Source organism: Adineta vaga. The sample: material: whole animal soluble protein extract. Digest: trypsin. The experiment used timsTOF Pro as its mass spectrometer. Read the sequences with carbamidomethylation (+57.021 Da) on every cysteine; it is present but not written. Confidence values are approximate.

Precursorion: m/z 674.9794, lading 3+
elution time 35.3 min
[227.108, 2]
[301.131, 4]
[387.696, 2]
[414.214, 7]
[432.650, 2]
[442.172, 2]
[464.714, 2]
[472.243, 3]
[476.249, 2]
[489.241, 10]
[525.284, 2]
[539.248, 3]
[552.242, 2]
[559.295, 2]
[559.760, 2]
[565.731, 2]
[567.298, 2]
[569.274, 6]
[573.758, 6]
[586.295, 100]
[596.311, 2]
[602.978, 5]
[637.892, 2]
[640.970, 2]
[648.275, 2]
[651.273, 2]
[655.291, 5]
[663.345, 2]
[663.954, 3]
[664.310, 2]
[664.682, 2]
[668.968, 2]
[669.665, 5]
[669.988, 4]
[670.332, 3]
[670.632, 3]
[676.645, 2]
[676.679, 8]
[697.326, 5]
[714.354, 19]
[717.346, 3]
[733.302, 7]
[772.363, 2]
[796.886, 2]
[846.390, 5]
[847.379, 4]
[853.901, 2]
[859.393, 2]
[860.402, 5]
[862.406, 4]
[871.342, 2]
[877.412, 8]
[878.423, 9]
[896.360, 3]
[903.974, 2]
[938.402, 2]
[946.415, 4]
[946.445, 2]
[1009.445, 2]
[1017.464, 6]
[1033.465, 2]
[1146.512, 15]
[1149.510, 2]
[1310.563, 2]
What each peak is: y4+ 489.241, y5+ 586.295, y6+ 714.354, y7+ 877.412, y9++ 539.248, b2+ 301.131, b3+ 414.214, b6+ 772.363, b7+ 859.393, b8+ 946.415, b9+ 1017.464, b10+ 1146.512, b10++ 573.758, b11++ 655.291, y5-NH3+ 569.274, y6-NH3+ 697.326, y7-NH3+ 860.402, b4-NH3+ 525.284, b8-H2O++ 464.714, p-H2O+++ 668.968, internal IKDD 472.243
Candidate: NWIKDDSSAEYQPEANR
Estimated probability: 0.99
Alternative assignments: none close
Mods: none
Calculated mass: 2021.9079 Da
Precursor error: +4.2 ppm
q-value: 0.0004
Protein match: GST C-terminal domain-containing protein (EDS130_LOCUS763, A0A813MRZ0)
Residues: 24-40
Residues whose order the peaks leave open: N1-W2, K4-D6, E14-R17